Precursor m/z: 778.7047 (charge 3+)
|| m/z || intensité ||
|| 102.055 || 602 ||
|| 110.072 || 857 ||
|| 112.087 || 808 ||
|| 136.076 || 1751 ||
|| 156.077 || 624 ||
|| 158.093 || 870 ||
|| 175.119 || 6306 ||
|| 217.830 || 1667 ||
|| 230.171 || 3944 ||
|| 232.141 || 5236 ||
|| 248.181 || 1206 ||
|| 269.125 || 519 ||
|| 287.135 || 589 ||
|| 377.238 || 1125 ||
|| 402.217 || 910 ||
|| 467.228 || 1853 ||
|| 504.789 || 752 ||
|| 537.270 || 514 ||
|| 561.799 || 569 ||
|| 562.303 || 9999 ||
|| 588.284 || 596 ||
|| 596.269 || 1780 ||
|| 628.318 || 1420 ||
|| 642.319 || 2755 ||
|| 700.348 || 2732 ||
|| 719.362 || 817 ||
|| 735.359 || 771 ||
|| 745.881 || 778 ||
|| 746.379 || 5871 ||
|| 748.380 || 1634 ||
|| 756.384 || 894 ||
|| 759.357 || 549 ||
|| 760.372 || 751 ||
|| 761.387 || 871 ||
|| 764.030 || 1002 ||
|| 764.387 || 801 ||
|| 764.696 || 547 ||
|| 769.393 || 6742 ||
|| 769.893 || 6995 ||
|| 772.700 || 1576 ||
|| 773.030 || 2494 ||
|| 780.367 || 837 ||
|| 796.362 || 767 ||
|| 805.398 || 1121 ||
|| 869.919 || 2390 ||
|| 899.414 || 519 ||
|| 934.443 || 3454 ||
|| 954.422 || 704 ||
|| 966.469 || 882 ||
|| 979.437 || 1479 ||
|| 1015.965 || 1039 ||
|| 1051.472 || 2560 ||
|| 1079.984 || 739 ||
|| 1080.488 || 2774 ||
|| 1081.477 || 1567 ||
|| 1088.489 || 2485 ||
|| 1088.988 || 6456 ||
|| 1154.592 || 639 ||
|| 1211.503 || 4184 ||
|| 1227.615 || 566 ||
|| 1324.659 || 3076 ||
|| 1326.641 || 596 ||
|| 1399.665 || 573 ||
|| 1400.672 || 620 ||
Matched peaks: 175.119 [y1], 467.228 [y3], 596.269 [y4], 954.422 [y8], 1051.472 [y9], 1211.503 [y10], 899.414 [y13^2], 979.437 [y14^2], 377.238 [b1], 537.270 [b2], 504.789 [b4^2], 562.303 [b5^2], 642.319 [b6^2], 719.362 [b8^2], 805.398 [b10^2], 869.919 [b11^2], 934.443 [b12^2], 1015.965 [b13^2], 1080.488 [b14^2], 158.093 [y1-17], 287.135 [y2-17], 772.700 [prec-18^3], 773.030 [prec-17^3], 102.055 [E immonium], 112.087 [R-17 immonium], 136.076 [Y immonium], 230.171 [intact tag]
Top hit: (tmt)-FC(cam)NK(tmt)DC(cam)PGTAEEYER (99%)
Modified residues: a TMT 6/10/11-plex tag on the N-terminus, carbamidomethylation on C2, a TMT 6/10/11-plex tag on K4 and carbamidomethylation on C6
Elemental formula: C93[13C]8H154N24[15N]2O33S2
Calculated monoisotopic mass: 2333.0822 Da
Intensity explained: 48%
Bonds covered: 12 of 14
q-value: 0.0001
From protein: Cytoplasmic FMR1-interacting protein (Cyfip2, A0A0G2JT63)
Position in protein: 422-436
Protein's organism: Rattus norvegicus
Measured neutral mass: 2333.092 Da

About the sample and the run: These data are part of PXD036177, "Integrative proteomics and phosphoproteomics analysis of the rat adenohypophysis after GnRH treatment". Origin (species): Rattus norvegicus. Conditions of this sample: material: adenohypophysis; multiplexed conditions: negative control and GnRH (gonadorelin) treated. Enzyme: trypsin. Which instrument and fragmentation? Q Exactive HF and HCD.